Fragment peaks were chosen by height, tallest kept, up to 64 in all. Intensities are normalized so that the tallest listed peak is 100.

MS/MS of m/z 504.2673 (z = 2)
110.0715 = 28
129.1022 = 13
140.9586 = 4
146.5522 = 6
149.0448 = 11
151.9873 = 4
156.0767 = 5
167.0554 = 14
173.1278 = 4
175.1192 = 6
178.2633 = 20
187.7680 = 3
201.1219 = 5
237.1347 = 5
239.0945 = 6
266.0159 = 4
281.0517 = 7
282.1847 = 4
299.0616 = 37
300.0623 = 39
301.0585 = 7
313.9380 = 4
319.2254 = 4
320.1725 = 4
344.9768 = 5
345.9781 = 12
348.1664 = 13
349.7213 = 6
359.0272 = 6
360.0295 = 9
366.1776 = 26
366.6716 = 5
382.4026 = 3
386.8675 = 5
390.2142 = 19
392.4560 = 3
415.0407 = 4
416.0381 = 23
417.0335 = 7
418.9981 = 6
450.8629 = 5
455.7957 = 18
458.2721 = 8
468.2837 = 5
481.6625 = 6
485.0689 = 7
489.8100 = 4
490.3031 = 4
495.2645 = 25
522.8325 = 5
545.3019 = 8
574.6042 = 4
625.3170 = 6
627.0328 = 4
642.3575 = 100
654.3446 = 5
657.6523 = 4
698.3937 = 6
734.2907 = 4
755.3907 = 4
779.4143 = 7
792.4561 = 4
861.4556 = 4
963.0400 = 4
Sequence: EVHPSPVSR
Estimated confidence: 0.99
PTMs: none; Calculated mass: 1006.5196 Da; Error: +0.5 ppm; Intensity explained: 39%; Backbone bonds with an ion: 5 of 8; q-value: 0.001; Taxon: Homo sapiens; Order not fixed by the main ion series: E1-V2, P6-S8
Fragment matches:
  110.07 imm(H)
  175.12 y1
  201.12 a2
  348.17 b3-H2O
  366.18 b3
  390.21 y7++
  458.27 y4
  495.26 precursor-H2O++
  545.30 y5
  642.36 y6
  779.41 y7
  861.46 y8-NH3

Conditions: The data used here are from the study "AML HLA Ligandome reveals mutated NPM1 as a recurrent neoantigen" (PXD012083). Source organism: Homo sapiens. Conditions of this sample: clinical group: acute myeloid leukemia; extract: HLA-bound peptides (immunoprecipitation). Take into account that no protease digestion was applied to these peptides. Peptide fragmentation: HCD.